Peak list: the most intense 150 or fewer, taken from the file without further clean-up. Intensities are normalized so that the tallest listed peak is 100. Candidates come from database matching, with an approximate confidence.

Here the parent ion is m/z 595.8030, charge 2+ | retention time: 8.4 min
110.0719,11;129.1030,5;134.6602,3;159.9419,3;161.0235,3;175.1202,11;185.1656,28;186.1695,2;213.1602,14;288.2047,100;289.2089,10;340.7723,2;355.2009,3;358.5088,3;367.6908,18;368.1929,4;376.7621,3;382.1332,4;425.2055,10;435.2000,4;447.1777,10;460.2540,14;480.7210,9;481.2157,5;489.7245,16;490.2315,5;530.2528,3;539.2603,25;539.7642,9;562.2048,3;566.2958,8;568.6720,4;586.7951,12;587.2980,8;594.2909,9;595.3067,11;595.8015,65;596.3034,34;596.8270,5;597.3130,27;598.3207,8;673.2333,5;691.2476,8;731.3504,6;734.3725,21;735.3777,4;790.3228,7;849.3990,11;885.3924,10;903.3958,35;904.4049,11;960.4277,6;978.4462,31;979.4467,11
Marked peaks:
| m/z | ion |
|---|---|
| 175.1202 | y1 |
| 288.2047 | y2 |
| 460.2540 | y4 |
| 734.3725 | y6 |
| 367.6908 | y6^2 |
| 849.3990 | y7 |
| 425.2055 | y7^2 |
| 978.4462 | y8 |
| 489.7245 | y8^2 |
| 539.2603 | y9^2 |
| 213.1602 | b2 |
| 731.3504 | b6 |
| 903.3958 | b8 |
| 960.4277 | y8-18 |
| 480.7210 | y8-18^2 |
| 481.2157 | y8-17^2 |
| 530.2528 | y9-18^2 |
| 885.3924 | b8-18 |
| 185.1656 | a2 |
| 586.7951 | parent-18^2 |
| 595.8015 | parent^2 |
| 447.1777 | internal DHHG |
| 110.0719 | Imm-H |
| 186.1695 | a2 13C |
| 289.2089 | y2 13C |
| 368.1929 | y6^2 13C |
| 539.7642 | y9^2 13C |
| 587.2980 | parent-18^2 13C |
| 596.3034 | parent^2 13C |
| 735.3777 | y6 13C |
| 904.4049 | b8 13C |
| 979.4467 | y8 13C |
Peptide call: IVEDHHGDIR - almost certain, 99%
Mods: none
Formula: C50H79N17O17
Theoretical neutral mass: 1189.5840 Da
Error: +6.3 ppm
Bonds covered: 7 of 9
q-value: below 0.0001
Protein: histidine kinase (C3Y92_16565, A0A4P6HND3)

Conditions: Label-free proteomics of sulfate-reducing bacteria grown on different alcohols as electron donors, with lactate as a non-alcohol control, to identify the alcohol dehydrogenases and aldehyde oxidoreductases used. Desulfofundulus kuznetsovii TPOSR was grown on methanol, ethanol, propanediols, butanol, pentanol and heptanol, with and without cobalt and vitamin B12. Desulfofundulus australicum and Solidesulfovibrio carbinolicus were grown on methanol, ethanol and lactate, in biological triplicates. Sample conditions: material: cells; genotype: wild type; treatment: electron donor: methanol; dose: 20 mM; medium: sulfate basal medium with cobalt and vitamin B12; time: mid-exponential phase. Enzyme used for proteolysis: trypsin. Spectra were recorded on Orbitrap Exploris 480 using HCD fragmentation.